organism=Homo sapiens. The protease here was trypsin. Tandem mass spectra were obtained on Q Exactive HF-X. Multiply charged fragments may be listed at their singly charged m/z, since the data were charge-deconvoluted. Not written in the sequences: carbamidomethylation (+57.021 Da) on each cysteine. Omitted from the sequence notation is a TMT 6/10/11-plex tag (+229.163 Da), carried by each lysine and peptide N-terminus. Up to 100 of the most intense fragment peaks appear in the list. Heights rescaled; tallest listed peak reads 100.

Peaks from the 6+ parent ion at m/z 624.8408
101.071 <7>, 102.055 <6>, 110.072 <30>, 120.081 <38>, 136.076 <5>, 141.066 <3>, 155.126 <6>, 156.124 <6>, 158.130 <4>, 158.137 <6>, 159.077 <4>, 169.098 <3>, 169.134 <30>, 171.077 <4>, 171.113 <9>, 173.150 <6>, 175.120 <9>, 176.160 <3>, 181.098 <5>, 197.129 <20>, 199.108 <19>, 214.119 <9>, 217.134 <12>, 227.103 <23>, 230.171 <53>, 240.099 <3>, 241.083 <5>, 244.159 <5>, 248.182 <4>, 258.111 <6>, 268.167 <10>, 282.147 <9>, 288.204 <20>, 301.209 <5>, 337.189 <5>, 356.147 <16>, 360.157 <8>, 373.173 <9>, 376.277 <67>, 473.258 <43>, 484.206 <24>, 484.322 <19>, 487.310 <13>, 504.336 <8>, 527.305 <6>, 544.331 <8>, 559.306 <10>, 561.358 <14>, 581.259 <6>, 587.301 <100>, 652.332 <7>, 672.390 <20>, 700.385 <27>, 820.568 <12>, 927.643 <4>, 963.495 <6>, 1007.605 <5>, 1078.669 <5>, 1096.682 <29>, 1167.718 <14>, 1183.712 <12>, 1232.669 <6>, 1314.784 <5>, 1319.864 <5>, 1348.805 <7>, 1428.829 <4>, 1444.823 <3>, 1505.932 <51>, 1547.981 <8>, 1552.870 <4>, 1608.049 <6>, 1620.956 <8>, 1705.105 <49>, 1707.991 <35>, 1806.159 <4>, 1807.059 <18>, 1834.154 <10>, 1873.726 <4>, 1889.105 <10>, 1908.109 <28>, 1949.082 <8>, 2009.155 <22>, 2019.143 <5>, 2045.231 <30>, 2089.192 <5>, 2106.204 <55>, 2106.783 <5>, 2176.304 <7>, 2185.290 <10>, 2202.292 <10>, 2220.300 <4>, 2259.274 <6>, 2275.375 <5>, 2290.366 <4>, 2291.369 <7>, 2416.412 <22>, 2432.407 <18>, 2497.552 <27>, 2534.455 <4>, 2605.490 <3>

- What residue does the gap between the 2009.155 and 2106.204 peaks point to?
  The step is 97.049; proline (P) has residue mass 97.053 and matches it.

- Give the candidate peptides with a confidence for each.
  AGDNIPEEQPVASTPTTVSDGENKKDK
Confidence: 99%

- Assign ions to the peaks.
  {"587.301": "b4+", "376.277": "y1+", "2106.204": "y13+", "230.171": "whole tag", "1505.932": "y7+", "473.258": "b3+", "1707.991": "y9+", "1908.109": "y11+", "700.385": "b5+", "484.206": "internal PEEQ", "2009.155": "y12+", "672.390": "a5+", "1807.059": "y10+", "356.147": "internal PEE", "268.167": "internal PVA", "559.306": "a4+", "1620.956": "y8+", "101.071": "Q immonium", "102.055": "E immonium", "581.259": "internal PEEQP", "2089.192": "y13-NH3+", "301.209": "b1+", "1319.864": "y5+"}

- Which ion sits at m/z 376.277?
  The ion at m/z 376.277 is y1+, corresponding to the last residue (K), charge 1+.